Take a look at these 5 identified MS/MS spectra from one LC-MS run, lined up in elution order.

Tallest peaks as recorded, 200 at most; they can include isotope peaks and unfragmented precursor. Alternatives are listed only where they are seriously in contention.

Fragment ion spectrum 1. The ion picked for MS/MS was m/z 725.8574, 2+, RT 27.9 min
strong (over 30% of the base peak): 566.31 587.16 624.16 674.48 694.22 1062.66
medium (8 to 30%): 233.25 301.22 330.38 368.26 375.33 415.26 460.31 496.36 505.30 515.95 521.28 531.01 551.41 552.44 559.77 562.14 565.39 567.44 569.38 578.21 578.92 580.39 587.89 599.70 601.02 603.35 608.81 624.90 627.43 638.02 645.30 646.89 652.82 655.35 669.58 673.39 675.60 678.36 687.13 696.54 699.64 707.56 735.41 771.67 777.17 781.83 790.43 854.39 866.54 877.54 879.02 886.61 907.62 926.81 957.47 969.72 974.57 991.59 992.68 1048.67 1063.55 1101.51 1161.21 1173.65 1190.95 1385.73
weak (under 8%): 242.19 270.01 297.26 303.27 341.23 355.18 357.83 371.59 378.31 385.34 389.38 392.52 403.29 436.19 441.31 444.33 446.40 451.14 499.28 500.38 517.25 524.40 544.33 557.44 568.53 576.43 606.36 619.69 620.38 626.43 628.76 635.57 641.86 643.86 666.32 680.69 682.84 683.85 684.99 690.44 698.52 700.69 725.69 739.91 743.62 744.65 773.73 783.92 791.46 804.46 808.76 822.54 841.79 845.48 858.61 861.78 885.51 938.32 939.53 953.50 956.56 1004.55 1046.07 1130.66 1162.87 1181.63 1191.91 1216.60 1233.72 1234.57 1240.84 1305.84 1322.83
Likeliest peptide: FLQANSSHYNAAK
Estimated probability: 99%
PTMs: none
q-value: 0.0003
What each peak is: 233.25 = a2, 385.34 = y4-H2O, 389.38 = b3, 403.29 = y4, 460.31 = b4, 496.36 = y9 2+, 557.44 = b5-NH3, 566.31 = y5, 790.43 = y7, 791.46 = y7 13C, 877.54 = y8, 885.51 = b8, 991.59 = y9, 992.68 = y9 13C, 1048.67 = b9, 1062.66 = y10, 1063.55 = y10 13C, 1173.65 = y11-NH3, 1216.60 = b11-NH3, 1233.72 = b11, 1234.57 = b11 13C

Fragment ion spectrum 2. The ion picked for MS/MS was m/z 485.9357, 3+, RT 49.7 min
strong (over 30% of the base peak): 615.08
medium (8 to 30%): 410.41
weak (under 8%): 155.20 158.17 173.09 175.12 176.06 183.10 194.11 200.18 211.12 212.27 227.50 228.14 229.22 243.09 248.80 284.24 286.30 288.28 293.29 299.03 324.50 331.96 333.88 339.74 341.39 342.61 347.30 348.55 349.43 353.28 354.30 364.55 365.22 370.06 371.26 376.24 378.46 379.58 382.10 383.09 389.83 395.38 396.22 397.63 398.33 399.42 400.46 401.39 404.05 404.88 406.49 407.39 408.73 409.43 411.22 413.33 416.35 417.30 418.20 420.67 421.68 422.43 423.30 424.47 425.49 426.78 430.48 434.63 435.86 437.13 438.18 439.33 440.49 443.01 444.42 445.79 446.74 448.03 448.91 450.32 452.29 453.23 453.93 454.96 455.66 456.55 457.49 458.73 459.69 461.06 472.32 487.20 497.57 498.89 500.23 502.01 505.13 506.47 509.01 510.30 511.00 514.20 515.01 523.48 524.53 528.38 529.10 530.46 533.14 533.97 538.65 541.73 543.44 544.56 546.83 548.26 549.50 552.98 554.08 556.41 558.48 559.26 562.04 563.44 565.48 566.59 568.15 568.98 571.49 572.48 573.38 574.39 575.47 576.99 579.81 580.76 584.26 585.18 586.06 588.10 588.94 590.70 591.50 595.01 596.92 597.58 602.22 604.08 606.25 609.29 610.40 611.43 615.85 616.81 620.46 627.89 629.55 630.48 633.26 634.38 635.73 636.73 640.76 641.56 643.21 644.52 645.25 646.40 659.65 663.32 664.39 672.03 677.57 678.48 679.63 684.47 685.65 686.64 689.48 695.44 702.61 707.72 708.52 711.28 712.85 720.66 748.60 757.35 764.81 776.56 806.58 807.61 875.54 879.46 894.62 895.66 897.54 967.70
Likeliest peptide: LNPDERSTAALIR
Estimated probability: 90%
PTMs: none
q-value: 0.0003
What each peak is: 211.12 = b2-NH3, 228.14 = b2, 410.41 = y11 3+, 509.01 = y9 2+, 615.08 = y11 2+

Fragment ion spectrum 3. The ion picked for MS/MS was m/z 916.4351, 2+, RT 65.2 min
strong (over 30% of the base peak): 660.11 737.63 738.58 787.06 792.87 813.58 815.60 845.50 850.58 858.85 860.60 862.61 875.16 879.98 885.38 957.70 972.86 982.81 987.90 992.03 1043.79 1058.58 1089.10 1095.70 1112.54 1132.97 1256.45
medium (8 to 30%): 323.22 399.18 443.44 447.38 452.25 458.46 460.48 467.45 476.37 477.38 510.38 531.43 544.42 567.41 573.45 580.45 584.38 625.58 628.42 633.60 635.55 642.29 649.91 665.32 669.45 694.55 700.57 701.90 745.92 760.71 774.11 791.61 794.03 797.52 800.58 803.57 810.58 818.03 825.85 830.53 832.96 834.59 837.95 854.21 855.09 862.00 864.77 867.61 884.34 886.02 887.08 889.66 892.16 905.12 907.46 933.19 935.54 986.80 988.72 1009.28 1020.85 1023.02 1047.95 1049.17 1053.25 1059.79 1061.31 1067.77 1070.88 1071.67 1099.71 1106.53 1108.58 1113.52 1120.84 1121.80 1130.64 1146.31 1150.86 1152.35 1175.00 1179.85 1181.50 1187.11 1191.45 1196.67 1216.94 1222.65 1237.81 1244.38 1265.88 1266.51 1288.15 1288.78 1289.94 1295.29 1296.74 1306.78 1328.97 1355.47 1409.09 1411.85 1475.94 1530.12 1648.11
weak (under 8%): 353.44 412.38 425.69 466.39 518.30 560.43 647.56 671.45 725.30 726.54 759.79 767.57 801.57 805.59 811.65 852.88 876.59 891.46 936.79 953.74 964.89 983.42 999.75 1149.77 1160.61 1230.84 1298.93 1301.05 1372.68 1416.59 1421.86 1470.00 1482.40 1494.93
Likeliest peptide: SYTYSGDAHLGLAASYR
Estimated probability: 90%
PTMs: none
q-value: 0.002
What each peak is: 567.41 = y5, 584.38 = b5-H2O, 737.63 = y7, 738.58 = y7 13C, 845.50 = b8, 850.58 = y8, 982.81 = b9, 987.90 = y9, 988.72 = y9 13C, 1058.58 = y10, 1095.70 = b10, 1230.84 = y12, 1265.88 = b12, 1494.93 = b15

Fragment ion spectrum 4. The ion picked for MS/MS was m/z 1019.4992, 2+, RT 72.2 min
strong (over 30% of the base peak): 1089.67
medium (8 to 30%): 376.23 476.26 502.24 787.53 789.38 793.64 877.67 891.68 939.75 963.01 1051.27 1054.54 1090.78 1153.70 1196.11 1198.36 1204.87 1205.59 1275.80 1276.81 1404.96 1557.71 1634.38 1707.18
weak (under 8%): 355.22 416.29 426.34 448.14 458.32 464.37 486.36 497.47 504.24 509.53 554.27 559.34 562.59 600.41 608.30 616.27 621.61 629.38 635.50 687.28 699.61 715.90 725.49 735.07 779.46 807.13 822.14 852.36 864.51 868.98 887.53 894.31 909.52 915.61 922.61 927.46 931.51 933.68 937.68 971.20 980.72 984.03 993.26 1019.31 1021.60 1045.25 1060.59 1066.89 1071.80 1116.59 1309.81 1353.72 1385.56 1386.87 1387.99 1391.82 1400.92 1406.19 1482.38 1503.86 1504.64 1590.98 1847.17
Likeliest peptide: GINYSVEADPDTTAKGMLR
Estimated probability: 90%
PTMs: none
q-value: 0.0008
What each peak is: 458.32 = y4-H2O, 476.26 = y4, 877.67 = y8, 931.51 = b9-H2O, 1071.80 = y10-H2O, 1089.67 = y10, 1090.78 = y10 13C, 1204.87 = y11, 1275.80 = y12, 1386.87 = y13-H2O, 1387.99 = y13-H2O 13C, 1404.96 = y13, 1503.86 = y14, 1590.98 = y15

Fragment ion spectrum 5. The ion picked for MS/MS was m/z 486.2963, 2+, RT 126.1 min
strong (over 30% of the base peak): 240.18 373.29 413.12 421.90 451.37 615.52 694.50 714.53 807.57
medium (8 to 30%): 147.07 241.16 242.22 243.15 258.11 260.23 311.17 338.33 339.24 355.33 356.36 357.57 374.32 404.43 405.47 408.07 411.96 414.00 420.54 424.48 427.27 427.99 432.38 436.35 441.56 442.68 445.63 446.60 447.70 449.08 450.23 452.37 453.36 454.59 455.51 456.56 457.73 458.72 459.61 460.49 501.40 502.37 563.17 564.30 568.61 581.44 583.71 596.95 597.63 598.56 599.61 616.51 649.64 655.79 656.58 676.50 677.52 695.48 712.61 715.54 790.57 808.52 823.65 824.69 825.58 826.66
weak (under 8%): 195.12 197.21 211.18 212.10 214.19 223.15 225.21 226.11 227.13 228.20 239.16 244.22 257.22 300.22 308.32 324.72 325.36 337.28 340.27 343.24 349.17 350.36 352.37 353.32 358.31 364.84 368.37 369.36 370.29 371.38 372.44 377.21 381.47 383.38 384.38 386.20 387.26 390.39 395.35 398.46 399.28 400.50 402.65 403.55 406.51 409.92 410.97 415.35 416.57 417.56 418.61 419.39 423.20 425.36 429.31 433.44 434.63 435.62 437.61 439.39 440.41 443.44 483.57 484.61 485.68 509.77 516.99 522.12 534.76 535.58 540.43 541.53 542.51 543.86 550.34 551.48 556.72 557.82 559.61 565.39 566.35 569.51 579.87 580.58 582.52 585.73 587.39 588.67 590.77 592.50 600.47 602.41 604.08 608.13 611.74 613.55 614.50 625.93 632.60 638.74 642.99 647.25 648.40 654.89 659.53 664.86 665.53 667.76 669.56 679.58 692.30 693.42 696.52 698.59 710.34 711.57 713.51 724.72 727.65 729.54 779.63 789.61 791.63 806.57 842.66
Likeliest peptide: EQVNKLLK
Estimated probability: 99%
PTMs: none
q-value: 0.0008
What each peak is: 147.07 = y1, 240.18 = b2-H2O, 258.11 = b2, 260.23 = y2, 339.24 = b3-H2O, 355.33 = y3-H2O, 373.29 = y3, 374.32 = y3 13C, 421.90 = y7 2+, 501.40 = y4, 615.52 = y5, 616.51 = y5 13C, 694.50 = b6-H2O, 695.48 = b6-H2O 13C, 714.53 = y6, 715.54 = y6 13C, 807.57 = b7-H2O, 825.58 = b7 or y7-NH3

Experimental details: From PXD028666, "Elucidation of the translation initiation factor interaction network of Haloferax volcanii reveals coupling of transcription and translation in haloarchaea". The sample under study is from Haloferax volcanii. The study maps the protein-protein interaction network of archaeal translation initiation factors and RNA polymerase subunits in Haloferax volcanii. N-terminally His6-tagged baits were overproduced in deletion or wild-type strains, affinity isolated under high salt, and co-isolated proteins identified by LC-MS/MS, with DHFR-overproducing and empty-vector strains as negative controls, in three biological replicates. Nickel-chelating Sepharose affinity eluates dialyzed, trypsin digested, C18 desalted; nanoLC on 50 cm C18 column, Orbitrap Velos Pro, data-dependent CID or HCD MS/MS; Proteome Discoverer SEQUEST search. Recorded for this sample: material: cytoplasmic extract, nickel affinity eluate; extract: His6-tag co-affinity isolation, tryptic digest. The peptides come from proteins digested with trypsin. Which instrument and fragmentation? LTQ Orbitrap Velos and CID. Expect fragment mass errors of up to 0.5 m/z.